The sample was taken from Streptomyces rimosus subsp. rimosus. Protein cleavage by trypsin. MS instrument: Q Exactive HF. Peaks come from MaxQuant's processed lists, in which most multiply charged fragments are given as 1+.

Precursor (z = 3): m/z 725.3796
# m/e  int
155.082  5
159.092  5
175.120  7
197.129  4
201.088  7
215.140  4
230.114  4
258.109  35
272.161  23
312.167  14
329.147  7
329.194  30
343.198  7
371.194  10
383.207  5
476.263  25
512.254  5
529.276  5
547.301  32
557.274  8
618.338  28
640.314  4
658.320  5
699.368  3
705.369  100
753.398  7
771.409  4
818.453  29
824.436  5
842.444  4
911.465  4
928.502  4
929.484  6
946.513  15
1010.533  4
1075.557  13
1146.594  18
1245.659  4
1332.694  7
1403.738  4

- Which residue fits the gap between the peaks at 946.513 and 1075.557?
  A residue mass of 129.043, that of glutamate (E), matches the observed gap of 129.044.

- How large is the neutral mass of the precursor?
  A neutral mass of 2173.117 Da follows from (m/z − 1.00728) × 3.

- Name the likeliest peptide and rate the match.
  GAEIWTLASVAEQISAAFPGR - 99%

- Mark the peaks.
  int. PG at 155.082 | immonium W at 159.092 | y1 at 175.120 | int. TL-18 at 197.129 | int. AE at 201.088 | int. TL at 215.140 | a3 at 230.114 | b3 at 258.109 | int. LAS at 272.161 | y3-17 at 312.167 | int. AEQ at 329.147 | y3 at 329.194 | a4 at 343.198 | b4 at 371.194 | y4 at 476.263 | y10-18^2 at 529.276 | y5 at 547.301 | b5 at 557.274 | y6 at 618.338 | b6-18 at 640.314 | b6 at 658.320 | y7 at 705.369 | b7-18 at 753.398 | b7 at 771.409 | y8 at 818.453 | b8-18 at 824.436 | b8 at 842.444 | b9-18 at 911.465 | y9-18 at 928.502 | b9 at 929.484 | y9 at 946.513 | b10-18 at 1010.533 | y10 at 1075.557 | y11 at 1146.594 | y12 at 1245.659 | y13 at 1332.694 | y14 at 1403.738

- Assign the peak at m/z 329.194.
  m/z 329.194 is due to y3, that is, the last 3 residues (PGR), charge 1+.